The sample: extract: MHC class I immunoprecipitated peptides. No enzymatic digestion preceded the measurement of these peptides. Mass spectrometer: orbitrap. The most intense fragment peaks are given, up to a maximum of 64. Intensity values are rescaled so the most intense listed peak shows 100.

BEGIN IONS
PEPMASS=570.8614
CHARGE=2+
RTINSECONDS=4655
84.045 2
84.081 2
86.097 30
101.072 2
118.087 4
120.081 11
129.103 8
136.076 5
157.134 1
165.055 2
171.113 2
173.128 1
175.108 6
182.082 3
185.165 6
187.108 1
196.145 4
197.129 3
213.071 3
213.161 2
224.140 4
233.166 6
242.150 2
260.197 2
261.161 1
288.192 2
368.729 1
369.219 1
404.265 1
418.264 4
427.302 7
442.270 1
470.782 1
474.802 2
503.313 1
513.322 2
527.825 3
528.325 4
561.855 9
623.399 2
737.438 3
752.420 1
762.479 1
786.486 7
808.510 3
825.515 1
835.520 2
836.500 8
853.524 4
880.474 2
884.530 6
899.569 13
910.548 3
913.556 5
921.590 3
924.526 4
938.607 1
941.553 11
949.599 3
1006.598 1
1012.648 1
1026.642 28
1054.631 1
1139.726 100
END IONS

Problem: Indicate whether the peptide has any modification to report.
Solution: Nope.

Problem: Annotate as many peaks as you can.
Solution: {"y1": 118.087, "y2": 175.108, "y3": 288.192, "y8": 786.486, "y9": 899.569, "y10": 1012.648, "b2": 242.150, "b4": 442.270, "b8": 853.524, "b2-H2O": 224.140, "b7-NH3": 737.438, "b7-H2O++": 368.729, "b7-NH3++": 369.219, "b8-H2O": 835.520, "b8-NH3": 836.500, "b8-H2O++": 418.264, "b9-H2O++": 474.802, "b10-NH3": 1006.598, "b10-H2O++": 503.313, "a1": 101.072, "parent-H2O++": 561.855, "Imm-Q-NH3": 84.045, "Imm-L/I": 86.097}

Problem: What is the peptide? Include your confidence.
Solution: QLISRVGVIGV
Confidence: almost certain